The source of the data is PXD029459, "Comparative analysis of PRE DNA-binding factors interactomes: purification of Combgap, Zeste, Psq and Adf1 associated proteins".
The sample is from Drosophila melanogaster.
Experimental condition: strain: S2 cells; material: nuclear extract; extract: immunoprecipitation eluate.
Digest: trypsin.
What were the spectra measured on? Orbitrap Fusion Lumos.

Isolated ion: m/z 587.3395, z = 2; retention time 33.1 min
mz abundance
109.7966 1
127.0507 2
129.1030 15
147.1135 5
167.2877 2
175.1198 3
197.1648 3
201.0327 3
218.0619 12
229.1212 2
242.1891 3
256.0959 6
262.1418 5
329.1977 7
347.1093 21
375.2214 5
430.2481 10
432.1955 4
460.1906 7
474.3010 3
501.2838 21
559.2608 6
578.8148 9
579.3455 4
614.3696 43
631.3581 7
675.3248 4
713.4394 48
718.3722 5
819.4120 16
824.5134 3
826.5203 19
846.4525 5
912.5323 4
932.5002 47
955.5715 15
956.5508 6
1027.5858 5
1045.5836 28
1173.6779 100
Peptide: KLITDEVLDK [0.99]
Theoretical neutral mass: 1172.6653 Da
Observed mass: 1172.664 Da
Order not shown by the fragments: D5-E6
Ions assigned: y1 at 147.11, y2 at 262.14, y3 at 375.22, y4 at 474.30, y6 at 718.37, y7 at 819.41, y8 at 932.50, y9 at 1045.58, b2 at 242.19, b8 at 912.53, b9 at 1027.59, y1-H2O at 129.10, p at 1173.68
Probable co-eluting peptide: GC(cam)EIVIATPGR (2+), giving y1 at 175.12, b2 at 218.06, y3 at 329.20, b4 at 460.19, y5 at 501.28, b5 at 559.26, y6 at 614.37, y7 at 713.44, y8 at 826.52